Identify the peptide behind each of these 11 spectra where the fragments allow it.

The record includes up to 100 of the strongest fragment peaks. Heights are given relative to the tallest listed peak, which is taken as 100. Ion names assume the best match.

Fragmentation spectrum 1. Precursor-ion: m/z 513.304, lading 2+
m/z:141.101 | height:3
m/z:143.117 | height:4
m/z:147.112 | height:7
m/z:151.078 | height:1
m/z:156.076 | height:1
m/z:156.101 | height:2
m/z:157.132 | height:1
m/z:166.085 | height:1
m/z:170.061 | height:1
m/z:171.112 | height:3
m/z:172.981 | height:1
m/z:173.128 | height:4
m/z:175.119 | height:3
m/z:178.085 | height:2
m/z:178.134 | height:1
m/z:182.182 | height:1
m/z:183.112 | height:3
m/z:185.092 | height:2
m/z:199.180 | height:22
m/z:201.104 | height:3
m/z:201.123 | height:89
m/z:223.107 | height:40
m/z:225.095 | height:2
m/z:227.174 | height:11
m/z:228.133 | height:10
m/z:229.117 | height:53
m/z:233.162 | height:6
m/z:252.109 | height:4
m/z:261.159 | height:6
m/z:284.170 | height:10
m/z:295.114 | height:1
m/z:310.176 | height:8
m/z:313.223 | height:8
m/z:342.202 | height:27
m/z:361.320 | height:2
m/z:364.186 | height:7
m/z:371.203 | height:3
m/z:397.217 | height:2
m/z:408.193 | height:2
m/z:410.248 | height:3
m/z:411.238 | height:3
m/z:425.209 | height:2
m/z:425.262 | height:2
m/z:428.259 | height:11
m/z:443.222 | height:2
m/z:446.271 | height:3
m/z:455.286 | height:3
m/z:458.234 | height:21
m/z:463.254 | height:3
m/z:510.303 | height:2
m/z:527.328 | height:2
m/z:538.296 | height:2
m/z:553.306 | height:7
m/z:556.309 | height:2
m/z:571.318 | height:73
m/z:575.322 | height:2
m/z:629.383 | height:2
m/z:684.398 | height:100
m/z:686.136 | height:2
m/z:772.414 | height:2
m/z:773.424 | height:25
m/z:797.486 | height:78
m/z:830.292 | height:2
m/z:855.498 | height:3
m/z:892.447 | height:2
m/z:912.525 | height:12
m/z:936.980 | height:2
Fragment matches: 147.112 [y1] | 199.180 [internal IL-CO] | 201.123 [a2] | 227.174 [internal IL] | 229.117 [b2] | 284.170 [y2] | 342.202 [b3] | 371.203 [y3] | 455.286 [b4] | 458.234 [y4] | 553.306 [y5-H2O] | 571.318 [y5] | 684.398 [y6] | 797.486 [y7]
Call: DILILSSHK
Confidence: near certain
Modifications: none
Monoisotopic mass: 1024.5917 Da
From protein: Zinc finger protein 638 (ZNF638, Q14966)
Residues: 934-942
Organism: Homo sapiens

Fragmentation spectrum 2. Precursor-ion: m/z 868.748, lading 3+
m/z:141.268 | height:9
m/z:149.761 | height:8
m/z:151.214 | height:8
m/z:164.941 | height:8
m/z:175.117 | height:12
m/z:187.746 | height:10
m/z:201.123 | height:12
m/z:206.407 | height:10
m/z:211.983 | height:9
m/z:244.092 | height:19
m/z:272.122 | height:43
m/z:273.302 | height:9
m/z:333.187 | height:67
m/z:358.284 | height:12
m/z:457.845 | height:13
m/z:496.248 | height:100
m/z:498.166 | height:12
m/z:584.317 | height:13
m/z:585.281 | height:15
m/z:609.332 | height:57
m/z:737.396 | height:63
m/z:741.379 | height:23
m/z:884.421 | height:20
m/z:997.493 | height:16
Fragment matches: 175.117 [y1] | 244.092 [internal DQ] | 272.122 [b3] | 333.187 [y3] | 496.248 [y4] | 609.332 [y5] | 737.396 [y6] | 741.379 [b7] | 884.421 [y7] | 997.493 [y8]
Call: GVDLDQLLDMSYEQLM[+15.9949]QLYSAR
Confidence: very likely
Modifications: oxidation on M16
Monoisotopic mass: 2603.2247 Da
From protein: Small ribosomal subunit protein uS19 (RPS15, P62841)
Residues: 19-40
Organism: Homo sapiens

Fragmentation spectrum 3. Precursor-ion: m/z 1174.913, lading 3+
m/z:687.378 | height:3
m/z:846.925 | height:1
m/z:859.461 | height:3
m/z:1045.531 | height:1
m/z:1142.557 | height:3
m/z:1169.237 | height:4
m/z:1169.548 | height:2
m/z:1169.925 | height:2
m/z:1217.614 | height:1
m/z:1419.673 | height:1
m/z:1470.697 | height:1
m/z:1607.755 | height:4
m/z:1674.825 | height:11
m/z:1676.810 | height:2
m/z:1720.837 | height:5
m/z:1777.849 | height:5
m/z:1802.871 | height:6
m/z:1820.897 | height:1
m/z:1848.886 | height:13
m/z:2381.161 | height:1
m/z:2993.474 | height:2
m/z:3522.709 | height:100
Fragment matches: 687.378 [y7] | 859.461 [y9] | 1045.531 [y11] | 1142.557 [b11] | 1169.237 [parent-NH3(3+)] | 1217.614 [y13] | 1470.697 [b15] | 1607.755 [b16] | 1674.825 [y18] | 1720.837 [b17] | 1777.849 [b18] | 1802.871 [y20] | 1820.897 [a19] | 1848.886 [b19] | 2381.161 [y26] | 3522.709 [parent]
Call: NVLSDSRPAMAPGSSHLGAPASTTTAADATPSGSLAR
Confidence: very likely
Modifications: none
Monoisotopic mass: 3521.7169 Da
From protein: Coronin-1B (CORO1B, Q9BR76)
Residues: 410-446
Organism: Homo sapiens

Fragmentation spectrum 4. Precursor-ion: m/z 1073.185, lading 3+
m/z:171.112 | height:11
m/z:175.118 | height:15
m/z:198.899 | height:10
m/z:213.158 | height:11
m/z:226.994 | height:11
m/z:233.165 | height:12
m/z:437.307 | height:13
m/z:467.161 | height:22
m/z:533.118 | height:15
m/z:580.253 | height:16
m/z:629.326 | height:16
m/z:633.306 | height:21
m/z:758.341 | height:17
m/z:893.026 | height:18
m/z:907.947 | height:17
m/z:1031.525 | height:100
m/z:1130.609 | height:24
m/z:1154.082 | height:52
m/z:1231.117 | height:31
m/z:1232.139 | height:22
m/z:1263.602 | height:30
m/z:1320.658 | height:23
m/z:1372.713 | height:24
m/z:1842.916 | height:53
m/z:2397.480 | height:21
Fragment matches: 175.118 [y1] | 213.158 [internal LV] | 467.161 [b4] | 580.253 [b5] | 629.326 [b6-CH4SO] | 1031.525 [y8] | 1130.609 [y9] | 1154.082 [y20(2+)] | 1372.713 [y11] | 1842.916 [y16]
Call: FDGM[+15.9949]LLAM[+15.9949]AQQHEGGVQELVNTFFSFLR
Confidence: very likely
Modifications: oxidation on M4 and oxidation on M8
Monoisotopic mass: 3216.5372 Da
From protein: Nuclear migration protein nudC (NUDC, Q9Y266)
Residues: 10-37
Organism: Homo sapiens

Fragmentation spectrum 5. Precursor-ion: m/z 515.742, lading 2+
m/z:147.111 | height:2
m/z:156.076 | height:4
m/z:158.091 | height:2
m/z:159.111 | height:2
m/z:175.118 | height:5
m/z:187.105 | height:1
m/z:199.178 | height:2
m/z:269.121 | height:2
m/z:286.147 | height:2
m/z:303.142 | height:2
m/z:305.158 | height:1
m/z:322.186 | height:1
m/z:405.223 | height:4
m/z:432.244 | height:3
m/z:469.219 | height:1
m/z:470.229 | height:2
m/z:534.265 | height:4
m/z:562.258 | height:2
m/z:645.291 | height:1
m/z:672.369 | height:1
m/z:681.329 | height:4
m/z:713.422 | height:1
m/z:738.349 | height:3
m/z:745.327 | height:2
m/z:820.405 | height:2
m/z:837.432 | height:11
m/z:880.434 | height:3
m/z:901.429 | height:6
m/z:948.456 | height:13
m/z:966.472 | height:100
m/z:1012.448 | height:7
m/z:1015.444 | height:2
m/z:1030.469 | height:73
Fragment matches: 158.091 [y1-NH3] | 175.118 [y1] | 269.121 [b2-NH3] | 286.147 [b2] | 305.158 [y2-NH3] | 322.186 [y2] | 405.223 [a3] | 469.219 [y3] | 534.265 [a4] | 562.258 [b4] | 645.291 [b5-CH4SO] | 681.329 [y5-CH4SO] | 745.327 [y5] | 837.432 [y6-CH4SO] | 901.429 [y6] | 1030.469 [parent]
Call: ERFEM[+15.9949]FR
Confidence: very likely
Modifications: oxidation on M5
Monoisotopic mass: 1029.4702 Da
From protein: Cellular tumor antigen p53 (TP53, P04637)
Residues: 336-342
Organism: Homo sapiens

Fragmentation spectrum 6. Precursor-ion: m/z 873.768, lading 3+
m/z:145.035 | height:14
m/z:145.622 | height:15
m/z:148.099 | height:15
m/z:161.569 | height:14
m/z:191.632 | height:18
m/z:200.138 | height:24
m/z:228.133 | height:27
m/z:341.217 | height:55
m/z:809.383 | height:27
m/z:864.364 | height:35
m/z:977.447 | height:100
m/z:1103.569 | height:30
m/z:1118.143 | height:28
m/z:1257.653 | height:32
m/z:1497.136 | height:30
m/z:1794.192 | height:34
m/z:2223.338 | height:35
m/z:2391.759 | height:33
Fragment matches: 200.138 [a2] | 228.133 [b2] | 341.217 [b3] | 864.364 [y8] | 977.447 [y9]
Call: NILIMAGDEASTIAEIIEECGGLEK
Confidence: toss-up

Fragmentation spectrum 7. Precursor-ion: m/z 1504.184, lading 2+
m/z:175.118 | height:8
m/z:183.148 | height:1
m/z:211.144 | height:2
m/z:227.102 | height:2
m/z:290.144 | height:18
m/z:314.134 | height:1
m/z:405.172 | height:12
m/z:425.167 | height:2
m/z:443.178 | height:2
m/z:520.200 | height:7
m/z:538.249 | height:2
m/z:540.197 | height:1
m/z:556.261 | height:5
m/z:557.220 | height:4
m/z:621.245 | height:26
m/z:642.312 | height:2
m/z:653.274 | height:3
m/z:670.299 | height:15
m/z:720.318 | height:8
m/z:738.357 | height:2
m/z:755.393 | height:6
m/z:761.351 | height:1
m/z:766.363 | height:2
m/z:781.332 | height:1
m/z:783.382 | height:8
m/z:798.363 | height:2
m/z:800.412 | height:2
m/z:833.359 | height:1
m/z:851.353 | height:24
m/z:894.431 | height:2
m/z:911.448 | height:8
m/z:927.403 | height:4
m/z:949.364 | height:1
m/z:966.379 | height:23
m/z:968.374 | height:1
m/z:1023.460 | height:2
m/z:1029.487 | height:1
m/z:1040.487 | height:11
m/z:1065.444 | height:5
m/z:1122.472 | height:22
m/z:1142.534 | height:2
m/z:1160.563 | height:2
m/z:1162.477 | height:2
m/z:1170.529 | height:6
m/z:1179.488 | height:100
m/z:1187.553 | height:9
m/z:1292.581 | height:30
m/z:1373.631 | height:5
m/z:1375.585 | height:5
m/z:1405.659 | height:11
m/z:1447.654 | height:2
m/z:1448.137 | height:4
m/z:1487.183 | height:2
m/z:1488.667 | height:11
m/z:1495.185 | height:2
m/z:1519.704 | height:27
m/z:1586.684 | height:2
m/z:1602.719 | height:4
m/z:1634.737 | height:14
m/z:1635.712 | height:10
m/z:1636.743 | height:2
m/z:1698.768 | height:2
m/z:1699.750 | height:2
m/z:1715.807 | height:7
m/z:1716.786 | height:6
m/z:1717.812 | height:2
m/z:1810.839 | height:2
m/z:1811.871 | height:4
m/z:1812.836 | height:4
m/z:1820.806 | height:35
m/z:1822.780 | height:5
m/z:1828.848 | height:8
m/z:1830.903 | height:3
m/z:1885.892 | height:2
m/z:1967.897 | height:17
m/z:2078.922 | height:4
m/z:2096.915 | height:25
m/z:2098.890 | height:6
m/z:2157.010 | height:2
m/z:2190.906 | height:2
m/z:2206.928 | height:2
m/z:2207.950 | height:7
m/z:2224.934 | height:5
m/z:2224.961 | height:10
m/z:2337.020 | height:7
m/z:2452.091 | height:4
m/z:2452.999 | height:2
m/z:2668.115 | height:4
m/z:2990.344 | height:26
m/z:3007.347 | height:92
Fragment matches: 175.118 [y1] | 183.148 [a2] | 211.144 [b2] | 227.102 [internal PE] | 290.144 [y2] | 314.134 [internal PES] | 405.172 [y3] | 443.178 [internal PESE] | 520.200 [y4] | 538.249 [b5-H2O] | 556.261 [b5] | 557.220 [internal PESEN] | 621.245 [y5] | 642.312 [a6] | 653.274 [b6-NH3] | 670.299 [b6] | 720.318 [y6] | 755.393 [a7] | 766.363 [b7-NH3] | 783.382 [b7] | 851.353 [y7] | 894.431 [b8-NH3] | 911.448 [b8] | 949.364 [y8-NH3] | 966.379 [y8] | 1023.460 [b9-NH3] | 1040.487 [b9] | 1065.444 [y9] | 1122.472 [y10] | 1162.477 [y11-NH3] | 1170.529 [b10-NH3] | 1179.488 [y11] | 1187.553 [b10] | 1292.581 [y12] | 1373.631 [b11] | 1405.659 [y13] | 1447.654 [y25(2+)] | 1488.667 [b12] | 1495.185 [parent-H2O(2+)] | 1519.704 [y14] | 1602.719 [b13] | 1634.737 [y15] | 1698.768 [b14-NH3] | 1715.807 [b14] | 1810.839 [b15-H2O] | 1811.871 [b15-NH3] | 1820.806 [y16] | 1828.848 [b15] | 1885.892 [b16] | 1967.897 [y17] | 2078.922 [y18-H2O] | 2096.915 [y18] | 2157.010 [b19] | 2207.950 [y19-NH3] | 2224.961 [y19] | 2452.091 [y21] | 3007.347 [parent]
Call: LPESENLQEFWDNLIGGVDMVTDDDR
Confidence: near certain
Modifications: none
Monoisotopic mass: 3006.3553 Da
From protein: Fatty acid synthase (FASN, P49327)
Residues: 13-38
Organism: Homo sapiens

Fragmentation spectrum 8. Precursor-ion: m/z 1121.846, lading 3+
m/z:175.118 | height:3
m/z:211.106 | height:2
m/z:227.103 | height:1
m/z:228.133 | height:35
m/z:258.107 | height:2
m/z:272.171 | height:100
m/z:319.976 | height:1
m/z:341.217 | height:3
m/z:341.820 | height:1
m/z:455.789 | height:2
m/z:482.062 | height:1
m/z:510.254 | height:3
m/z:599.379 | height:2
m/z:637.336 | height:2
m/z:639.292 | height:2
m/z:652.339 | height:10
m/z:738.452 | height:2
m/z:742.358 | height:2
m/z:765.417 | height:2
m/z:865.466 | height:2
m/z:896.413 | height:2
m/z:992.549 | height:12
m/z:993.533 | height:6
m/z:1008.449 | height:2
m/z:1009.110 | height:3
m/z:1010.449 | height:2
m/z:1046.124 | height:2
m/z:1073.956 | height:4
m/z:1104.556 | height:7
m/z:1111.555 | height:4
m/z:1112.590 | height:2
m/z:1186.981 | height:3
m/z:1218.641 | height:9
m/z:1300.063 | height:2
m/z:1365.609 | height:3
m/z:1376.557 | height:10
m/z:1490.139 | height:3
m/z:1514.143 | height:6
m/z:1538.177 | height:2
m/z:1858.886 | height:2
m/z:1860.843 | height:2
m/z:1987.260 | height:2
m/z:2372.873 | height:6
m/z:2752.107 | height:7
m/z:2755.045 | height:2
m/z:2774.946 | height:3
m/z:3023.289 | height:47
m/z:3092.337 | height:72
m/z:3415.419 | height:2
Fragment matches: 175.118 [y1] | 211.106 [b2-NH3] | 227.103 [internal PE] | 228.133 [b2] | 272.171 [y2] | 341.217 [b3] | 510.254 [internal PEPVS] | 637.336 [y5] | 652.339 [internal PVSRPD] | 992.549 [b9] | 1010.449 [y8] | 1218.641 [b11] | 1538.177 [b27-NH3(2+)] | 3023.289 [y26] | 3092.337 [b27]
Call: VQIPVSRPDPEPVSDNEEDSYDEEIHDPR
Confidence: very likely
Modifications: none
Monoisotopic mass: 3362.5175 Da
From protein: Tight junction protein 1 (TJP1, Q07157)
Residues: 112-140
Organism: Homo sapiens

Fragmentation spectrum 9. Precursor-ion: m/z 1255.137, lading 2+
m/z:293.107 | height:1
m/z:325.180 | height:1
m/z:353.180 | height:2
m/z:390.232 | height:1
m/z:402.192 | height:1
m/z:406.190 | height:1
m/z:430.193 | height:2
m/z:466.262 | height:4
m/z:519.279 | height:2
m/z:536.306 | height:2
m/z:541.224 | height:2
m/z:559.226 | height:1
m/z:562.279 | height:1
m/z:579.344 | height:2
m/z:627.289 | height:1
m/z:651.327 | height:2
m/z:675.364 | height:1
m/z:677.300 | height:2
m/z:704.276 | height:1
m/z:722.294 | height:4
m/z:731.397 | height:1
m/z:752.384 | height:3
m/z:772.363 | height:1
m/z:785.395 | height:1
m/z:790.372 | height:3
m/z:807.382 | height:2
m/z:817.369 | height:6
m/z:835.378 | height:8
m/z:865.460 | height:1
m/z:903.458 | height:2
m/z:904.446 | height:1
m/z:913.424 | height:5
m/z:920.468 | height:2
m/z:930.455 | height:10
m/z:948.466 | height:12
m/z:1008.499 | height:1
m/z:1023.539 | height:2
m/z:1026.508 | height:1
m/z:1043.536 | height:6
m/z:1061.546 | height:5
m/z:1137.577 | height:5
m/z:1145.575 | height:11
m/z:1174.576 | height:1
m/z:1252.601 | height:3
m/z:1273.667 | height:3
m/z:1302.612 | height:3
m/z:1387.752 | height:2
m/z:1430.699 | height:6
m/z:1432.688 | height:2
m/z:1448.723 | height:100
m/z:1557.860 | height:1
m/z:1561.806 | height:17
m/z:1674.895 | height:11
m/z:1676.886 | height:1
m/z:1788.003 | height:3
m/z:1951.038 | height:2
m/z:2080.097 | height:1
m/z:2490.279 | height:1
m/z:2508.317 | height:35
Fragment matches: 430.193 [b5] | 519.279 [y4-NH3] | 536.306 [y4] | 541.224 [b6-H2O] | 559.226 [b6] | 651.327 [y5] | 704.276 [b7-H2O] | 722.294 [b7] | 752.384 [y6] | 807.382 [a8] | 817.369 [b8-H2O] | 835.378 [b8] | 865.460 [y7] | 920.468 [a9] | 930.455 [b9-H2O] | 948.466 [b9] | 1023.539 [y9] | 1043.536 [b10-H2O] | 1061.546 [b10] | 1137.577 [y10] | 1252.601 [y11] | 1430.699 [y13-H2O] | 1448.723 [y13] | 1561.806 [y14] | 1674.895 [y15] | 1788.003 [y16] | 1951.038 [y17] | 2080.097 [y18]
Call: GTDGVEYLLIPVDNGTLTDFLEK
Confidence: near certain
Modifications: none
Monoisotopic mass: 2508.2636 Da
From protein: Origin recognition complex subunit 2 (ORC2, Q13416)
Residues: 550-572
Organism: Homo sapiens

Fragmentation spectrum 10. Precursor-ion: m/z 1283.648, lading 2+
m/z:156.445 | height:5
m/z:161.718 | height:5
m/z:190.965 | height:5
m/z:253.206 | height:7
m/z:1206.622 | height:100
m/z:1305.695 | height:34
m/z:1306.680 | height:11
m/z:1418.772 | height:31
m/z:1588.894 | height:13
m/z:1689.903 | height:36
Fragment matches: 1206.622 [y12] | 1305.695 [y13] | 1418.772 [y14] | 1588.894 [y16] | 1689.903 [y17]
Call: GYGEEGGGGLTGLLVGTLDSVLDSTAK
Confidence: toss-up

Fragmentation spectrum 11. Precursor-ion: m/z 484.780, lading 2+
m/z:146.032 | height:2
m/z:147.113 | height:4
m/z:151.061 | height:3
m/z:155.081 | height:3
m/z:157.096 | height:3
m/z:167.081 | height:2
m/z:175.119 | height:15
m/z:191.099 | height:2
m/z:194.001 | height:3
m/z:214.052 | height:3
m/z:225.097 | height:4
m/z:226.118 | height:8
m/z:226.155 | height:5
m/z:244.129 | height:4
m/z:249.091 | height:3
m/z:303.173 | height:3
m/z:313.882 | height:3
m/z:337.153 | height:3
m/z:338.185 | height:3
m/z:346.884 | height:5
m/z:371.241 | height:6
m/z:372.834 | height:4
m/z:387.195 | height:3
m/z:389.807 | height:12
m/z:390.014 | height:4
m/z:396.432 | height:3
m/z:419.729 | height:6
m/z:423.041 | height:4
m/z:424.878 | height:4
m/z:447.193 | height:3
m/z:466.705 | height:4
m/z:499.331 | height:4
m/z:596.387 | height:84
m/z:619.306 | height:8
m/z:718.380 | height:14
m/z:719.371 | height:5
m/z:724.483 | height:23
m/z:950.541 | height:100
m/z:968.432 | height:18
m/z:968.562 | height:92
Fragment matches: 175.119 [y1] | 371.241 [y3] | 499.331 [y4] | 596.387 [y5] | 724.483 [y6]
Call: EDKPKPVR
Confidence: near certain
Modifications: none
Monoisotopic mass: 967.5451 Da
From protein: Lysine-specific demethylase PHF2 (PHF2, O75151)
Residues: 667-674
Organism: Homo sapiens

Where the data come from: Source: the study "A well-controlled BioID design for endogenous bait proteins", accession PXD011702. Biological source: Homo sapiens. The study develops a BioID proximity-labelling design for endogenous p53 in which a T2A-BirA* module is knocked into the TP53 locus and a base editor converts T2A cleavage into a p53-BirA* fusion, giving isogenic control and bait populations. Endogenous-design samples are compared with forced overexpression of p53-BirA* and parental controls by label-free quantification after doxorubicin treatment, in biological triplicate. Peptides were produced with trypsin as the protease. The peptides were measured on Q Exactive. Peaks come from MaxQuant's processed lists, in which most multiply charged fragments are given as 1+.